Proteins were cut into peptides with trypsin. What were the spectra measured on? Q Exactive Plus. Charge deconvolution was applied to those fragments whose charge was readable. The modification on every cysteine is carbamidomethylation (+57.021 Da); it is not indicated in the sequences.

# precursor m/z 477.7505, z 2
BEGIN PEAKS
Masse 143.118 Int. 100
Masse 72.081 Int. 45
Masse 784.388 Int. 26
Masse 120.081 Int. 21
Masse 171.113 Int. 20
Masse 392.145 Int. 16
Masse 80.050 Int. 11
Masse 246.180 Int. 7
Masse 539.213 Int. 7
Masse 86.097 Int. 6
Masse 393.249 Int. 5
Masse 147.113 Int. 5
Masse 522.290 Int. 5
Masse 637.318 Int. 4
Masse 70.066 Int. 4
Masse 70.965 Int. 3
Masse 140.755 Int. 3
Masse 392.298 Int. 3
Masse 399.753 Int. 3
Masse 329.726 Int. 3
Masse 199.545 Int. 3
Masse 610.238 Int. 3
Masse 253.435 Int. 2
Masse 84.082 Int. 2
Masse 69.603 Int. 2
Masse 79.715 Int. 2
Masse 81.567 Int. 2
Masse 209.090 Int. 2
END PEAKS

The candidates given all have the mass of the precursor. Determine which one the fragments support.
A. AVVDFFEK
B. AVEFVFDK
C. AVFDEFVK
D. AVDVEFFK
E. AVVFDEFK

It is C, AVFDEFVK. b and y ions matched: 3 for A, 3 for B, 7 for C, 3 for D and 3 for E.

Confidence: very high
Explained peaks:
147.113 y1
246.180 y2
393.249 y3
522.290 y4
637.318 y5
784.388 y6
171.113 b2
143.118 a2
392.145 FDE internal
539.213 FDEF internal
72.081 immonium V
84.082 immonium K-17
120.081 immonium F